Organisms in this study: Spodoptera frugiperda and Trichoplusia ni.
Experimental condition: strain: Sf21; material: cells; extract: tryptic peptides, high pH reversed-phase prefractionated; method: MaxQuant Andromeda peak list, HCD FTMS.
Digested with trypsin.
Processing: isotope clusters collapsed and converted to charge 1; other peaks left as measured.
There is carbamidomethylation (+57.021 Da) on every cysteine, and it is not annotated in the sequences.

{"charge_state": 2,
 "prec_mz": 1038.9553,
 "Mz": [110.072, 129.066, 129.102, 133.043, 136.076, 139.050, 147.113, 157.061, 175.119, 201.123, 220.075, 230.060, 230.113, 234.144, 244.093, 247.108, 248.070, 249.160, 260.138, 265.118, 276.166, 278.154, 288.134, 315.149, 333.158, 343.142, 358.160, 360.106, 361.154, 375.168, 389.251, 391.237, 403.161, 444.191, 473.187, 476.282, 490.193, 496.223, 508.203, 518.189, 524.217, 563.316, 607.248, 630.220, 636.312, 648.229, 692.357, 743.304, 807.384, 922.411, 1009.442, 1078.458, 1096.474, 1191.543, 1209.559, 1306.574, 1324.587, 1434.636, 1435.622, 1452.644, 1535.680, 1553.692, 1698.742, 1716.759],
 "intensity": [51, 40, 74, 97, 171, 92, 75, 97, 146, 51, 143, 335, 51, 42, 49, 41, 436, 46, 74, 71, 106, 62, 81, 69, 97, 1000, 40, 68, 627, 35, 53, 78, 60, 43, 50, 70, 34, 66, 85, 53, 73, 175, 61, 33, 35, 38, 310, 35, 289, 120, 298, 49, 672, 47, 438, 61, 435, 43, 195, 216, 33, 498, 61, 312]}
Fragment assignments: y1 +R = 175.119 | y2 +T = 276.166 | y3 +I = 389.251 | y4 +S = 476.282 | y5 +S = 563.316 | y6 +E = 692.357 | y7 +D = 807.384 | y8 +D = 922.411 | y9 +S = 1009.442 | y10 +S = 1096.474 | y11 +L = 1209.559 | y12 +D = 1324.587 | y13 +Q = 1452.644 | y14 +T = 1553.692 | y15 +Y = 1716.759 | b2 +CS = 248.070 | b3 +I = 361.154 | b4 +Y = 524.217 | y9-H2O^2 = 496.223 | y10-H2O = 1078.458 | y11-H2O = 1191.543 | y12-H2O = 1306.574 | y13-H2O = 1434.636 | y13-NH3 = 1435.622 | y14-H2O = 1535.680 | y15-H2O = 1698.742 | b2-H2O = 230.060 | b3-H2O = 343.142 | a1 = 133.043 | a2 = 220.075 | a3 = 333.158 | int. SI = 201.123 | int. TQ = 230.113 | int. QD = 244.093 | int. YT-H2O = 247.108 | int. YT = 265.118 | int. DDE = 360.106 | int. YTQD = 508.203 | imm(Y) = 136.076
Call: CSIYTQDLSSDDESSITR - low or CSLYTQDLSSDDESSITR - low
Leucine and isoleucine cannot be told apart here.
Neutral mass: 2075.896 Da